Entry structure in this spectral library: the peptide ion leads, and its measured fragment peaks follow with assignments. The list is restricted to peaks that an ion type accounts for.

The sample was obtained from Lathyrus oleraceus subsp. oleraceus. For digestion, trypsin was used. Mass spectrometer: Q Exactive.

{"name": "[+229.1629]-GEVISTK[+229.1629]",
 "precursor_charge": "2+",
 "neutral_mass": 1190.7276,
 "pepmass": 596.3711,
 "msms": {"230.170": [66, "intact tag"],"259.197": [5, "a1"],"287.192": [13, "b1"],"376.275": [22, "y1"],"388.239": [24, "a2"],"416.234": [63, "b2"],"477.323": [15, "y2"],"487.308": [23, "a3"],"515.303": [51, "b3"],"564.355": [36, "y3"],"600.391": [9, "a4"],"628.386": [29, "b4"],"677.439": [20, "y4"],"697.410": [4, "b5-18"],"715.418": [19, "b5"],"776.507": [9, "y5"],"788.471": [2, "a6"],"798.453": [4, "b6-18"],"816.466": [4, "b6"],"905.549": [3, "y6"],"1191.734": [100, "precursor"]}}
Posterior probability: 0.99